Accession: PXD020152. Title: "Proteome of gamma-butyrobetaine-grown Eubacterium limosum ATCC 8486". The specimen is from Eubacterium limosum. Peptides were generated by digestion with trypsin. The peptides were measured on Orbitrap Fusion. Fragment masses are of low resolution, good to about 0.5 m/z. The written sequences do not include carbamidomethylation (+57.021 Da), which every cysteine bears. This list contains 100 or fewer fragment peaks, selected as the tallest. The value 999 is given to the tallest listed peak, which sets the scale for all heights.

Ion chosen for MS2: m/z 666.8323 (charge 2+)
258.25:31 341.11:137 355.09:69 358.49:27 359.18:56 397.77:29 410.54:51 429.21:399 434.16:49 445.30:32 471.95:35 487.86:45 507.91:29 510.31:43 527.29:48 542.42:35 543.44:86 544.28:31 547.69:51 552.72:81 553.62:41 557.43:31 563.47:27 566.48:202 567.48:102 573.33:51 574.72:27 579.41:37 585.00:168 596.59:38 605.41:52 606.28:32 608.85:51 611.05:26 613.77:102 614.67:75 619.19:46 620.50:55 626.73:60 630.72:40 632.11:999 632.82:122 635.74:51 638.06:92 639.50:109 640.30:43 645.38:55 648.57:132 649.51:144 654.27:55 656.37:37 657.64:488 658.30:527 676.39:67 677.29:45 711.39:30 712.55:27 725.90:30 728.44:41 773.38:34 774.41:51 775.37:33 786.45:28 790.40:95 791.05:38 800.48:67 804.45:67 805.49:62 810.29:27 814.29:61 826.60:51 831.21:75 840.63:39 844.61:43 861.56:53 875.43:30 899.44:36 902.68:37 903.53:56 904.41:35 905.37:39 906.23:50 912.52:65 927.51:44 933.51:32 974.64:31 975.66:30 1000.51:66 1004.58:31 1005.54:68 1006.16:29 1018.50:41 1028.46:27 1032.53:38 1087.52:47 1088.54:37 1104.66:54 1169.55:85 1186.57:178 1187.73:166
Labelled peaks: 434.16: y4, 605.41: y6, 676.39: y7, 790.40: y8, 861.56: y9, 974.64: y10, 359.18: b3, 543.44: b5, 728.44: b7, 899.44: b9, 1000.51: b10, 1186.57: b12, 341.11: b3-18, 639.50: b6-18, 711.39: b7-17, 1169.55: b12-17, 658.30: precursor-18(2+), 544.28: b5 13C, 1187.73: b12 13C
Peptide candidates:
#1 QVMLANAGNTSVQ | confident, 99%
Modified residues: none; Theoretical neutral mass: 1331.6503 Da; Error: -0.2 ppm; Matched intensity: 24%; Bonds covered: 8 of 12; From protein: Uncharacterized protein (B2M23_14940, A0AAC9QW68); Position in protein: 57-69; Protein's organism: Eubacterium limosum; Precursor neutral mass: 1331.650 Da; Stretches of unproven order: Q1-M3, G8-N9, S11-V12